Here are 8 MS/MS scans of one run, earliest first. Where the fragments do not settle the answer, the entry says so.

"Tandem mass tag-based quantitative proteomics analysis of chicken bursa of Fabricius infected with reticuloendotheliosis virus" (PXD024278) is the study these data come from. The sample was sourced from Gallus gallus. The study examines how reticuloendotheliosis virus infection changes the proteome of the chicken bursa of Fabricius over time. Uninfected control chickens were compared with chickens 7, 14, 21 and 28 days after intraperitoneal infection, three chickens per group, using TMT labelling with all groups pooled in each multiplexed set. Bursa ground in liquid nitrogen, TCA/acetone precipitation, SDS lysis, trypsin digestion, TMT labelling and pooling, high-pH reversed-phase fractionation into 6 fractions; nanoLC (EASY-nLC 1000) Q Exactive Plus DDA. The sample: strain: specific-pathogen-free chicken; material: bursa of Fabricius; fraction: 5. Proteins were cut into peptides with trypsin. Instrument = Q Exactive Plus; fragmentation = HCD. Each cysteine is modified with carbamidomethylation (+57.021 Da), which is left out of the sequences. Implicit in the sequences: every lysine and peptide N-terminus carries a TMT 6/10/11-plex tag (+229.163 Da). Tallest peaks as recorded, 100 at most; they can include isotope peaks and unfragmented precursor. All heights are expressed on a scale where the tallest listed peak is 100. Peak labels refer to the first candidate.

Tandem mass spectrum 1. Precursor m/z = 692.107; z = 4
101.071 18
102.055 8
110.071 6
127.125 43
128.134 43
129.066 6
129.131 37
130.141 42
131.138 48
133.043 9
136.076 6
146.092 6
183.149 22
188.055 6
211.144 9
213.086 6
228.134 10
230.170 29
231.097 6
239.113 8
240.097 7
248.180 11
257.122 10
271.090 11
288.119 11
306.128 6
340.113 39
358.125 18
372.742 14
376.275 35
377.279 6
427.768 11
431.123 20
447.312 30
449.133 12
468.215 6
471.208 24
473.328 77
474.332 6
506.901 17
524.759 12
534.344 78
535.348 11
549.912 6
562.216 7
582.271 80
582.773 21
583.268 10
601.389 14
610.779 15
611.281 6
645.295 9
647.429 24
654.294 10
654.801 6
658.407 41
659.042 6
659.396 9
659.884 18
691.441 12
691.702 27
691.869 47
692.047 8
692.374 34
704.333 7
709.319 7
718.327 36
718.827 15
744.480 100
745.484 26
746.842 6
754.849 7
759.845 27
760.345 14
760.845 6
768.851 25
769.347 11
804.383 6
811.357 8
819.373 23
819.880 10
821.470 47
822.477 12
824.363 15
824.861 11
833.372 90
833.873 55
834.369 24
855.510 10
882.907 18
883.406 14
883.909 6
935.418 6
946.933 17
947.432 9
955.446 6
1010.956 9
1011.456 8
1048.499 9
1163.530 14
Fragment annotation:
376.28: y(1)
447.31: y(2)
534.34: y(3)
647.43: y(4)
744.48: y(5)
372.74: y(5)++
804.38: b(4)
935.42: b(5)
468.22: b(5)++
1048.50: b(6)
524.76: b(6)++
1163.53: b(7)
582.27: b(7)++
610.78: b(8)++
654.29: b(9)++
718.33: b(10)++
768.85: b(11)++
833.37: b(12)++
882.91: b(13)++
946.93: b(14)++
1010.96: b(15)++
855.51: y(6)-NH3
427.77: y(6)-H2O++
645.30: b(9)-H2O++
709.32: b(10)-H2O++
759.85: b(11)-H2O++
824.36: b(12)-H2O++
183.15: int PL-CO
211.14: int PL
213.09: int TE-H2O
228.13: int VQ
231.10: int TE
257.12: int QQ
101.07: Imm-Q
102.06: Imm-E
133.04: Imm-C(cam)
230.17: intact tag
127.13: reporter
128.13: reporter
129.13: reporter
130.14: reporter
131.14: reporter
377.28: y(1) isotope
535.35: y(3) isotope
582.77: b(7)++ isotope
611.28: b(8)++ isotope
654.80: b(9)++ isotope
718.83: b(10)++ isotope
745.48: y(5) isotope
760.35: b(11)-H2O++ isotope
760.85: b(11)-H2O++ 2nd isotope
769.35: b(11)++ isotope
824.86: b(12)-H2O++ isotope
833.87: b(12)++ isotope
834.37: b(12)++ 2nd isotope
883.41: b(13)++ isotope
883.91: b(13)++ 2nd isotope
947.43: b(14)++ isotope
1011.46: b(15)++ isotope
Leading candidate: RCEEMLN[Deamidated]GSQTEVQQPLSAK via the M+1 peak
Chance of being right: 90%
Modified residues: deamidation on N7
Precursor neutral mass: 2764.399 Da (M+1 peak)

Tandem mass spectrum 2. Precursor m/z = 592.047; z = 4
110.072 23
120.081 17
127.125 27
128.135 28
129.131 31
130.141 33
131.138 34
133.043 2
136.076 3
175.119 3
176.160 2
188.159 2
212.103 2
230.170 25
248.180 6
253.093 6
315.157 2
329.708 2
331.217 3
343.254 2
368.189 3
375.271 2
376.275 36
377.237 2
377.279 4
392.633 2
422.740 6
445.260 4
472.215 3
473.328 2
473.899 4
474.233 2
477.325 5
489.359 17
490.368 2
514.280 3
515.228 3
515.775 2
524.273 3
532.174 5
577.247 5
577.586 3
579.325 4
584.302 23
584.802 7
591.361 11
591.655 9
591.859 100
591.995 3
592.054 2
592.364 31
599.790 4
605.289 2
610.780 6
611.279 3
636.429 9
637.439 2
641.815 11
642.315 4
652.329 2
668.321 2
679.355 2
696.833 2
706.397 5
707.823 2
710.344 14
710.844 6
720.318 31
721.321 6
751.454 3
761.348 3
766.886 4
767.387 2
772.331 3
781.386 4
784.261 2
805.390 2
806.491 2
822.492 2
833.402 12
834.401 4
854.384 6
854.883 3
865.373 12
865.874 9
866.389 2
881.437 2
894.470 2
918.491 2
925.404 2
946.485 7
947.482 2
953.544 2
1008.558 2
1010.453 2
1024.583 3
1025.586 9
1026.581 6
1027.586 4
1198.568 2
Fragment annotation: no ion series assigned
Leading candidate: not identified
Precursor neutral mass: 2364.159 Da

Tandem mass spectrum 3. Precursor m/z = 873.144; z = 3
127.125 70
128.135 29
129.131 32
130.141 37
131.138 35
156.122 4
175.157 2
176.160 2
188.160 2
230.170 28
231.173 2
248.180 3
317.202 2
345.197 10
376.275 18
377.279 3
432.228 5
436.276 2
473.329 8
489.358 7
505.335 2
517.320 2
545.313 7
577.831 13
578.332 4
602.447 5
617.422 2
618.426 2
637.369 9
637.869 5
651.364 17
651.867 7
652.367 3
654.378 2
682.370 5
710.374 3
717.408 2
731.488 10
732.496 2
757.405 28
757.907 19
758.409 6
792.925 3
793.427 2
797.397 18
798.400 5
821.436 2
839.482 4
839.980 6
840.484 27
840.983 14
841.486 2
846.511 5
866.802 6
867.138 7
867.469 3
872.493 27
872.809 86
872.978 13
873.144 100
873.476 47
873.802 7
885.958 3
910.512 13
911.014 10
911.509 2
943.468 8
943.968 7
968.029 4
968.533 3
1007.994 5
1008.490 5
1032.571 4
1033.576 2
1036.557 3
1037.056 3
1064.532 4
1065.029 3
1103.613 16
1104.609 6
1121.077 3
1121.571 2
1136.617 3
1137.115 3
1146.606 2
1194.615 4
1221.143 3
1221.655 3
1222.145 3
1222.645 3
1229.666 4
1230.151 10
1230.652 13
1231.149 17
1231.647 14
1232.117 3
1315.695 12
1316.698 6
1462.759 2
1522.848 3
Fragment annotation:
376.28: y(1)
489.36: y(2)
602.45: y(3)
731.49: y(4)
846.51: y(5)
1032.57: y(7)
1103.61: y(8)
1315.70: y(10)
1462.76: y(11)
910.51: y(12)++
968.03: y(13)++
1036.56: y(14)++
1136.62: y(16)++
345.20: b(1)
432.23: b(2)
545.31: b(3)
682.37: b(4)
797.40: b(5)
577.83: b(6)++
651.36: b(7)++
757.41: b(9)++
792.93: b(10)++
821.44: b(11)++
885.96: b(12)++
943.47: b(13)++
1007.99: b(14)++
1064.53: b(15)++
1121.08: b(16)++
317.20: a(1)
517.32: a(3)
654.38: a(4)
866.80: precursor-H2O+++
872.81: precursor+++
505.34: int KF
717.41: int DKFP
230.17: intact tag
127.13: reporter
128.14: reporter
129.13: reporter
130.14: reporter
131.14: reporter
231.17: intact tag isotope
377.28: y(1) isotope
578.33: b(6)++ isotope
651.87: b(7)++ isotope
652.37: b(7)++ 2nd isotope
732.50: y(4) isotope
757.91: b(9)++ isotope
758.41: b(9)++ 2nd isotope
793.43: b(10)++ isotope
798.40: b(5) isotope
867.14: precursor-H2O+++ isotope
867.47: precursor-H2O+++ 2nd isotope
873.14: precursor+++ isotope
873.48: precursor+++ 2nd isotope
911.01: y(12)++ isotope
911.51: y(12)++ 2nd isotope
943.97: b(13)++ isotope
968.53: y(13)++ isotope
1008.49: b(14)++ isotope
1033.58: y(7) isotope
1037.06: y(14)++ isotope
1065.03: b(15)++ isotope
1104.61: y(8) isotope
1121.57: b(16)++ isotope
1137.12: y(16)++ isotope
1316.70: y(10) isotope
Leading candidate: DSLHDKFPDAGEDELLK via the M+1 peak
Chance of being right: 99%
Modified residues: only the fixed ones
Precursor neutral mass: 2616.410 Da (M+1 peak)

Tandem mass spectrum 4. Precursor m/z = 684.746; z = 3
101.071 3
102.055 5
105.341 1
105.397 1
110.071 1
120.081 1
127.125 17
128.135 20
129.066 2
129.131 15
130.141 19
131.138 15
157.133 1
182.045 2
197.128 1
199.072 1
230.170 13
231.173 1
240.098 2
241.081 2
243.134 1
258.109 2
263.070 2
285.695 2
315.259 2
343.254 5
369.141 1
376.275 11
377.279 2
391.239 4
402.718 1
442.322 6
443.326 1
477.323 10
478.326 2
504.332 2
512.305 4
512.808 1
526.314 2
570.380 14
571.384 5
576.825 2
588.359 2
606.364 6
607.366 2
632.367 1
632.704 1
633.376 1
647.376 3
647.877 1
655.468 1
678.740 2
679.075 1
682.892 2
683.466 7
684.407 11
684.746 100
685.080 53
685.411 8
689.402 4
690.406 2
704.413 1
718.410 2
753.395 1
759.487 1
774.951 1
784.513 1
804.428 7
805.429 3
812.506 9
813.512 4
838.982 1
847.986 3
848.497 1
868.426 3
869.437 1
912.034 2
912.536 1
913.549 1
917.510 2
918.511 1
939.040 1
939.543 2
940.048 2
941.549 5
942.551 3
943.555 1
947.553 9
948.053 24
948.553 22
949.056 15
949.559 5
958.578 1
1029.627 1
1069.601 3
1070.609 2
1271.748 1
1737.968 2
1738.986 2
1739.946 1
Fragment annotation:
376.28: y(1)
504.33: y(2)
759.49: y(5)
512.31: y(7)++
576.83: y(8)++
1029.63: b(5)
647.38: b(7)++
682.89: b(8)++
718.41: b(9)++
774.95: b(10)++
838.98: b(11)++
678.74: precursor-H2O+++
684.75: precursor+++
101.07: Imm-Q
102.06: Imm-E
230.17: intact tag
127.13: reporter
128.14: reporter
129.13: reporter
130.14: reporter
131.14: reporter
231.17: intact tag isotope
377.28: y(1) isotope
512.81: y(7)++ isotope
647.88: b(7)++ isotope
679.08: precursor-H2O+++ isotope
685.08: precursor+++ isotope
685.41: precursor+++ 2nd isotope
Leading candidate: AKLEELEAALQK and a sodium ion in place of a proton (+21.982 Da), position not fixed by the fragments
Chance of being right: 90%
Precursor neutral mass: 2051.216 Da

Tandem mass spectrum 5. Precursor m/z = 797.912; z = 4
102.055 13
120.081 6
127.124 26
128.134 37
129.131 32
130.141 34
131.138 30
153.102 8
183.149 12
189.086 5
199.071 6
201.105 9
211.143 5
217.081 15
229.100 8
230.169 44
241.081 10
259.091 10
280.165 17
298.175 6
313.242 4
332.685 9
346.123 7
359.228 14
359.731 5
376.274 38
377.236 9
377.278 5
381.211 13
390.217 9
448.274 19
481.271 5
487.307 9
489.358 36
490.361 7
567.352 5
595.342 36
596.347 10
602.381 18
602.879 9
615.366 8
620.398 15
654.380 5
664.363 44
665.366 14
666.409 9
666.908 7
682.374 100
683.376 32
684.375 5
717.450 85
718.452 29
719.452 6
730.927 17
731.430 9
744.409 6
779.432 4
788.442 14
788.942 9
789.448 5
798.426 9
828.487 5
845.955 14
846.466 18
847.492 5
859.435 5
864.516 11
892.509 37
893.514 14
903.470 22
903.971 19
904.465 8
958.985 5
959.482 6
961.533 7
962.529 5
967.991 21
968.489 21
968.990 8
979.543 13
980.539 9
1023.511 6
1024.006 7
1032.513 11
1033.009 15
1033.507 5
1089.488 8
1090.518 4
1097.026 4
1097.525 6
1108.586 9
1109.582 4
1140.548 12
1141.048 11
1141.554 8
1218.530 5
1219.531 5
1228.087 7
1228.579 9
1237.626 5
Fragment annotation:
376.27: y(1)
489.36: y(2)
620.40: y(3)
717.45: y(4)
359.23: y(4)++
602.38: y(6)++
666.41: y(7)++
730.93: y(8)++
788.44: y(9)++
845.96: y(10)++
377.24: b(1)
448.27: b(2)
595.34: b(3)
682.37: b(4)
779.43: b(5)
892.51: b(6)
979.54: b(7)
1108.59: b(8)
1237.63: b(9)
828.49: y(5)-H2O
664.36: b(4)-H2O
961.53: b(7)-H2O
567.35: a(3)
654.38: a(4)
864.52: a(6)
183.15: int PL-CO
189.09: int SE-CO
199.07: int SE-H2O
201.11: int PM-CO
211.14: int PL
217.08: int SE
229.10: int PM
241.08: int EE-H2O
259.09: int EE
280.17: int SPL-H2O
298.18: int SPL
346.12: int SEE
487.31: int KE
615.37: int EQK
744.41: int EQKE
102.06: Imm-E
120.08: Imm-F
230.17: intact tag
127.12: reporter
128.13: reporter
129.13: reporter
130.14: reporter
131.14: reporter
359.73: y(4)++ isotope
377.28: y(1) isotope
490.36: y(2) isotope
596.35: b(3) isotope
602.88: y(6)++ isotope
665.37: b(4)-H2O isotope
666.91: y(7)++ isotope
683.38: b(4) isotope
684.38: b(4) 2nd isotope
718.45: y(4) isotope
719.45: y(4) 2nd isotope
731.43: y(8)++ isotope
788.94: y(9)++ isotope
789.45: y(9)++ 2nd isotope
893.51: b(6) isotope
962.53: b(7)-H2O isotope
980.54: b(7) isotope
1109.58: b(8) isotope
Leading candidate: FAFSPLSEEEEDDEQKEPMLK via the M+3 peak
Chance of being right: 99%
Modified residues: only the fixed ones
Precursor neutral mass: 3187.619 Da (M+3 peak)

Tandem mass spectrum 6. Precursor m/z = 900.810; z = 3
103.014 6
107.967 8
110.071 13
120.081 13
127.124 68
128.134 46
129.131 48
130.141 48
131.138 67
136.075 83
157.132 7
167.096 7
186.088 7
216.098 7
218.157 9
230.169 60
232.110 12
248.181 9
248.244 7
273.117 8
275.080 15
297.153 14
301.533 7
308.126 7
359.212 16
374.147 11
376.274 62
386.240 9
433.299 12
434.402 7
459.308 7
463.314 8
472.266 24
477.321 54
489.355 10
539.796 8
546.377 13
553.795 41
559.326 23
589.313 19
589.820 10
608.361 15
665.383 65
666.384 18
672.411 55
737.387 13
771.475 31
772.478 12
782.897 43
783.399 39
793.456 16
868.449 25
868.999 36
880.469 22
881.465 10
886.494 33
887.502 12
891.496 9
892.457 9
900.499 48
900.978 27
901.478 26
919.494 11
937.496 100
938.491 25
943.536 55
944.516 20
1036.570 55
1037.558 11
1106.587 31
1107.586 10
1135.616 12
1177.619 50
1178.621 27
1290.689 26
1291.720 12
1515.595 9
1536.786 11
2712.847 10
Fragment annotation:
376.27: y(1)
477.32: y(2)
608.36: y(3)
665.38: y(4)
793.46: y(5)
880.47: y(6)
937.50: y(7)
1036.57: y(8)
1135.62: y(9)
359.21: b(1)
559.33: b(3)
672.41: b(4)
771.48: b(5)
886.49: b(6)
943.54: b(7)
1106.59: b(8)
1177.62: b(9)
1290.69: b(10)
459.31: y(2)-H2O
919.49: y(7)-H2O
186.09: int QG
216.10: int SQ
273.12: int GSQ
275.08: int NC
374.15: int NCV
136.08: Imm-Y
230.17: intact tag
127.12: reporter
128.13: reporter
129.13: reporter
130.14: reporter
131.14: reporter
666.38: y(4) isotope
772.48: b(5) isotope
881.47: y(6) isotope
887.50: b(6) isotope
1107.59: b(8) isotope
1178.62: b(9) isotope
Leading candidate: ESILVN[Deamidated]GYALNCVVGSQGMTK via the M+1 peak
Chance of being right: 90%
Modified residues: deamidation on N6
Precursor neutral mass: 2699.408 Da (M+1 peak)

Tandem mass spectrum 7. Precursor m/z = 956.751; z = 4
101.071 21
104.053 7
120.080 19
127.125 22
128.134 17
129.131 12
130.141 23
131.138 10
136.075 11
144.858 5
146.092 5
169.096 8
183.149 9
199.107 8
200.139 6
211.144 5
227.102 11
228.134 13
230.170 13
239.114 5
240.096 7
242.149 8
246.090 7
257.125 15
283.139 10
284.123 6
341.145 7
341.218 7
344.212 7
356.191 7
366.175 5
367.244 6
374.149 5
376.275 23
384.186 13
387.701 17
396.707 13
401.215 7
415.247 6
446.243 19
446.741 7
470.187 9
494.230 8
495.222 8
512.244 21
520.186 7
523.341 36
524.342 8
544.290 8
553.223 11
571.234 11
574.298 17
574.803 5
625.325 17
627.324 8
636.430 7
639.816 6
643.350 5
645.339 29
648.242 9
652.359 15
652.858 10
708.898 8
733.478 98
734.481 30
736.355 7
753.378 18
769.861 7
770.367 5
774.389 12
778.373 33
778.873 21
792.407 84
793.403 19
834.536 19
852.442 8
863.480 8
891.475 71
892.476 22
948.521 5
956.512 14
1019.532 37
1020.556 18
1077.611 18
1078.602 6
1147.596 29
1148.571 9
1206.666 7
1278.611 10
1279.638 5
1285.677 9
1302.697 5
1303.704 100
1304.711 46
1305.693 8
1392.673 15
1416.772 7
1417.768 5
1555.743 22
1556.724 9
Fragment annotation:
376.28: y(1)
523.34: y(2)
636.43: y(3)
733.48: y(4)
367.24: y(4)++
834.54: y(5)
1077.61: y(8)
1206.67: y(9)
1303.70: y(10)
652.36: y(10)++
1416.77: y(11)
708.90: y(11)++
344.21: b(1)
415.25: b(2)
544.29: b(3)
645.34: b(4)
792.41: b(5)
891.48: b(6)
1019.53: b(7)
1147.60: b(8)
1392.67: b(10)
1555.74: b(11)
643.35: y(10)-H2O++
627.32: b(4)-H2O
774.39: b(5)-H2O
863.48: a(6)
169.10: int PA
183.15: int LP-CO
199.11: int TP
200.14: int VQ-CO
211.14: int LP
227.10: int PE
228.13: int VQ
242.15: int QI
246.09: int MN
257.13: int QQ
283.14: int PAN
284.12: int PEG
341.15: int PEGG
341.22: int IQV
356.19: int VQQ
374.15: int QMN
384.19: int PANT
470.19: int PEGGE
512.24: int PANTQ
571.23: int PEGGET
625.33: int PANTQI
101.07: Imm-Q
104.05: Imm-M
120.08: Imm-F
136.08: Imm-Y
230.17: intact tag
127.13: reporter
128.13: reporter
129.13: reporter
130.14: reporter
131.14: reporter
524.34: y(2) isotope
652.86: y(10)++ isotope
734.48: y(4) isotope
793.40: b(5) isotope
892.48: b(6) isotope
1304.71: y(10) isotope
1417.77: y(11) isotope
Leading candidate: NAETFVQQMNYPANTQIQVLPEGGETPIFK via the M+1 peak
Chance of being right: 98%
Modified residues: only the fixed ones
Precursor neutral mass: 3822.975 Da (M+1 peak)

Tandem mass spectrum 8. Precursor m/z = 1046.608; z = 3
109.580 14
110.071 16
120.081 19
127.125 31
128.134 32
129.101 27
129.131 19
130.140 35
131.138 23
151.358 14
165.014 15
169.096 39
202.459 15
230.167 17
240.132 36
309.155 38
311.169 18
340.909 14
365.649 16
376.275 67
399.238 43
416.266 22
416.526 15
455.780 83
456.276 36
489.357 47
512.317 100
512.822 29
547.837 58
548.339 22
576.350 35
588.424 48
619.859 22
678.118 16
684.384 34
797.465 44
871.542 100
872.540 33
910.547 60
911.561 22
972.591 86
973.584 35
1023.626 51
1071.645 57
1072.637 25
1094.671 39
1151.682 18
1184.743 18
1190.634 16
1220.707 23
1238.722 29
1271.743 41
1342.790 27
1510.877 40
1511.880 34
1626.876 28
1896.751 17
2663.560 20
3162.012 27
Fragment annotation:
376.28: y(1)
489.36: y(2)
588.42: y(3)
871.54: y(6)
972.59: y(7)
1071.65: y(8)
1184.74: y(9)
1271.74: y(10)
1342.79: y(11)
1510.88: y(13)
416.27: b(2)
684.38: b(5)
797.47: b(6)
910.55: b(7)
1023.63: b(8)
1094.67: b(9)
1151.68: b(10)
1238.72: b(11)
1626.88: b(15)
1220.71: b(11)-H2O
169.10: int PA
240.13: int PAA
230.17: intact tag
127.13: reporter
128.13: reporter
129.13: reporter
130.14: reporter
131.14: reporter
872.54: y(6) isotope
1511.88: y(13) isotope
Leading candidate: VSPGNLLLAGSIAGM[Oxidation]PAASLVTPADVIK via the M+1 peak
Chance of being right: 98%
Modified residues: oxidation on M15
Precursor neutral mass: 3136.802 Da (M+1 peak)